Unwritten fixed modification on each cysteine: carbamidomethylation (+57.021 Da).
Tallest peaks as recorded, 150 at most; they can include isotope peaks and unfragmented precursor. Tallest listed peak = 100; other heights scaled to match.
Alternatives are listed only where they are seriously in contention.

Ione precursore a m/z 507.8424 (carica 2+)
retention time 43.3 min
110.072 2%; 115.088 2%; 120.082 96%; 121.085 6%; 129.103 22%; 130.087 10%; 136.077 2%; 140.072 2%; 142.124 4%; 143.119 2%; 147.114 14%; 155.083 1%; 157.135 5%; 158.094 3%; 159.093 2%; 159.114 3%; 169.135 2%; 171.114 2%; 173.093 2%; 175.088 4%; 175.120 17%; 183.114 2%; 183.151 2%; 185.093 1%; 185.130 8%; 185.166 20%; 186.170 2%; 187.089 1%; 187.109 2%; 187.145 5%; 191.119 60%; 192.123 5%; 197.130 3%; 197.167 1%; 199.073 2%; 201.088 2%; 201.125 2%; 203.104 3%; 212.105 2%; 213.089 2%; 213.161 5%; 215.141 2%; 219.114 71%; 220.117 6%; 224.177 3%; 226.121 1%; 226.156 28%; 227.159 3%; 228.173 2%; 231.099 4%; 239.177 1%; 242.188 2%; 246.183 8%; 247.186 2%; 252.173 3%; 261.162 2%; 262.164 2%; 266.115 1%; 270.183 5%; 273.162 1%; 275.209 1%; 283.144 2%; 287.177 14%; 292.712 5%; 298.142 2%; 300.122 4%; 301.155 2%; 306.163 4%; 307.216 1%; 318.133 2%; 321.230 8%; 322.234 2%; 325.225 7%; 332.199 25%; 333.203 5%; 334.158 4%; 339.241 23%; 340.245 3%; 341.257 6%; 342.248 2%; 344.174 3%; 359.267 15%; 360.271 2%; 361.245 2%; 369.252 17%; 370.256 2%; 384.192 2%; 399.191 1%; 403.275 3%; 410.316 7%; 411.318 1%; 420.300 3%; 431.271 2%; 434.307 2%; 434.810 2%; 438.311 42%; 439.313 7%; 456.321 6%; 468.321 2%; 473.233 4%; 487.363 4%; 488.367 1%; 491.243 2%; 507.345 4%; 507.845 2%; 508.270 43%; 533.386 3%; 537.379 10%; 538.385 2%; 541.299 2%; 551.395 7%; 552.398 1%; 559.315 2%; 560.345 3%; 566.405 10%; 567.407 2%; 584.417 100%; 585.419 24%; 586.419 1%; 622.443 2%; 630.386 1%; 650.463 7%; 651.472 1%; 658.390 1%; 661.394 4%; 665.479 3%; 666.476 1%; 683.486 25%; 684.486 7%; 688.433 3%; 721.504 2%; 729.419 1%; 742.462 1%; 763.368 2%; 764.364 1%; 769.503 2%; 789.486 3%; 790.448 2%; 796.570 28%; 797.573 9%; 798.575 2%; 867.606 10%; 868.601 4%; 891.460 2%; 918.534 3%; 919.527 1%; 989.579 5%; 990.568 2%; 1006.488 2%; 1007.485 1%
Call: FALVPKLVK 99%
Formula: C51H87N11O10; Theoretical neutral mass: 1013.6637 Da; Mass error: +6.4 ppm; Protein match: Synapse-associated protein 1 (SYAP1, Q96A49); Position in protein: 186-194; Protein's organism: Homo sapiens; Measured neutral mass: 1013.670 Da
Peak labels: 147.114 = y1 +K, 246.183 = y2 +V, 359.267 = y3 +L, 487.363 = y4 +K, 584.417 = y5 +P, 292.712 = y5^2, 683.486 = y6 +V, 342.248 = y6^2, 796.570 = y7 +L, 867.606 = y8 +A, 434.307 = y8^2, 219.114 = b2 +FA, 332.199 = b3 +L, 431.271 = b4 +V, 769.503 = b7 +PKL, 129.103 = y1-18, 130.087 = y1-17, 228.173 = y2-18, 341.257 = y3-18, 191.119 = a2, 403.275 = a4, 507.845 = precursor^2, 157.135 = internal-AL-28, 169.135 = internal-VP-28, 185.130 = internal-AL, 185.166 = internal-LV-28, 197.130 = internal-VP, 213.161 = internal-LV, 226.156 = internal-PK, 242.188 = internal-KL, 325.225 = internal-VPK, 339.241 = internal-PKL, 438.311 = internal-LVPK, 120.082 = imm F, 121.085 = imm F+i, 186.170 = internal-LV-28+i, 192.123 = a2+i, 220.117 = b2+i, 227.159 = internal-PK+i, 247.186 = y2+i, 333.203 = b3+i, 340.245 = internal-PKL+i, 360.271 = y3+i, 439.313 = internal-LVPK+i, 488.367 = y4+i, 585.419 = y5+i, 586.419 = y5+2i, 684.486 = y6+i, 797.573 = y7+i, 798.575 = y7+2i, 868.601 = y8+i

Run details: The biological source of the sample is Homo sapiens. Protein digestion was performed with trypsin. Precursors were fragmented using HCD.